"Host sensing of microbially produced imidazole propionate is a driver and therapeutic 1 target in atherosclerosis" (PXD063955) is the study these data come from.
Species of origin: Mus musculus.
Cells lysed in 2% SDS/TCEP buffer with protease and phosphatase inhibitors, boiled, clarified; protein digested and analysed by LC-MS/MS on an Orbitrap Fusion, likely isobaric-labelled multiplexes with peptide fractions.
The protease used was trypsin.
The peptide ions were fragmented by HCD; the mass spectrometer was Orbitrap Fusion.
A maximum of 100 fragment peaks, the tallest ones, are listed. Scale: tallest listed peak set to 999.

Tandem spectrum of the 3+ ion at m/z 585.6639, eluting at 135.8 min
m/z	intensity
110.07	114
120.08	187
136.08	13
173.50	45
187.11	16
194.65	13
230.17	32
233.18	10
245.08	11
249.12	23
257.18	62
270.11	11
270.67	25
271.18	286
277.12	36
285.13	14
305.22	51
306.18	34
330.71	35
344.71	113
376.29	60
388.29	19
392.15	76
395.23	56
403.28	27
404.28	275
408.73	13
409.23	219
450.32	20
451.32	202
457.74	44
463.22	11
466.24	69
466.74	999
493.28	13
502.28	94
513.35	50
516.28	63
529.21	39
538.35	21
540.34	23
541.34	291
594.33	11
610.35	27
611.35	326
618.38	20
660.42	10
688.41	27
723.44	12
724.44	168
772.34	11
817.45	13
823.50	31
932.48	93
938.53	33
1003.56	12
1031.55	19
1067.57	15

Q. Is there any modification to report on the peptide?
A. Yes. Mods: a TMTpro tag on the N-terminus, carbamidomethylation on C8 and a TMTpro tag on K9.

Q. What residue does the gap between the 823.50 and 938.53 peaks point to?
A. The interval measures 115.03 and matches aspartate (D), residue mass 115.03.

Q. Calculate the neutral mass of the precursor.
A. 1753.970 Da; that is (m/z − 1.00728) times 3.

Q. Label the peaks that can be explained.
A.
* 451.32 = y1
* 611.35 = y2
* 306.18 = y2^2+
* 724.44 = y3
* 823.50 = y4
* 938.53 = y5
* 1067.57 = y6
* 404.28 = b1
* 541.34 = b2
* 271.18 = b2^2+
* 688.41 = b3
* 344.71 = b3^2+
* 817.45 = b4
* 409.23 = b4^2+
* 932.48 = b5
* 466.74 = b5^2+
* 1031.55 = b6
* 516.28 = b6^2+
* 594.33 = y2-NH3
* 457.74 = b5-H2O^2+
* 376.29 = a1
* 513.35 = a2
* 660.42 = a3
* 1003.56 = a6
* 245.08 = int ED
* 249.12 = int FE-CO
* 277.12 = int FE
* 285.13 = int HF
* 392.15 = int FED
* 529.21 = int HFED
* 110.07 = immonium H
* 120.08 = immonium F
* 305.22 = intact tag

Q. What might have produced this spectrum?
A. [TMTpro]-VHFEDVLC[Carbamidomethyl]K[TMTpro]
Estimated probability: 0.99

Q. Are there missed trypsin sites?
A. Count: 0.

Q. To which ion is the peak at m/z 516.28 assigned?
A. m/z 516.28 corresponds to b6^2+, i.e. the first 6 residues (VHFEDV), charge 2+.

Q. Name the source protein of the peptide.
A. Protein Niban 2 (Niban2, Q8R1F1), residues 285 to 293.

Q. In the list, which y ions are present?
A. y1, y2, y3, y4, y5 and y6.